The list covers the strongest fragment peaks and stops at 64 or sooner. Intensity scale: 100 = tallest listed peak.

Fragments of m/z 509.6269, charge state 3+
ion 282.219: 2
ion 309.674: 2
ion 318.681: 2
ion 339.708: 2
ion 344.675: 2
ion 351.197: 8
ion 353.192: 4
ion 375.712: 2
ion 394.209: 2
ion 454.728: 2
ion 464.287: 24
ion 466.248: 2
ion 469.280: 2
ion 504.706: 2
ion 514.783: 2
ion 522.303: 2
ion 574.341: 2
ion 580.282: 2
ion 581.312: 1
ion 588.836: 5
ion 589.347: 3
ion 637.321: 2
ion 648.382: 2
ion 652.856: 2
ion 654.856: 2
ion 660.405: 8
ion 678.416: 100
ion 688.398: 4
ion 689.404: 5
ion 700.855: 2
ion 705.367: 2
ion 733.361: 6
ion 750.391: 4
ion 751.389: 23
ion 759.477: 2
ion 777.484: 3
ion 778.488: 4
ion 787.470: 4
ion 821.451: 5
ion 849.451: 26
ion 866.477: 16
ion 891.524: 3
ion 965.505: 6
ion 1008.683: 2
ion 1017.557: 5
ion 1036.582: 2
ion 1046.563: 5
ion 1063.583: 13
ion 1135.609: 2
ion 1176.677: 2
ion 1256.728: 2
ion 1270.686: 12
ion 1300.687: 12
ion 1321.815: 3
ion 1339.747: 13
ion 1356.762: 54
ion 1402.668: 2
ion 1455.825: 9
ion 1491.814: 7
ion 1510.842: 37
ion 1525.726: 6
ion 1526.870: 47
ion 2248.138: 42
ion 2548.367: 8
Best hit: AVTHLNNVK[hydroxyisobutyryl]LFGK (good, 90%)
Elemental formula: C70H115N19O19
Monoisotopic mass: 1525.8617 Da
Intensity explained: 56%
Bonds covered: 8 of 12
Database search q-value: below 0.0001
Organism: Mus musculus
Residues whose order the peaks leave open: T3-L5, F11-K13
Matched peaks: b6-H2O(2+) = 309.67 | b6(2+) = 318.68 | y5(2+) = 339.71 | y3 = 351.20 | y4 = 464.29 | b5 = 522.30 | b10(2+) = 588.84 | y5 = 678.42 | b7-NH3 = 733.36 | b7 = 750.39 | y6 = 777.48 | b8 = 849.45 | y7 = 891.52 | b9-NH3 = 1046.56 | b9 = 1063.58 | b10 = 1176.68 | y11-NH3 = 1339.75 | y11 = 1356.76 | y12 = 1455.83 | p = 1526.87

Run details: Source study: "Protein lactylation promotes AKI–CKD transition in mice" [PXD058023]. Species of origin: Mus musculus. Sample conditions: material: kidney. Peptides were generated by digestion with trypsin. Instrument = timsTOF Pro. Peaks come from MaxQuant's processed lists, in which most multiply charged fragments are given as 1+.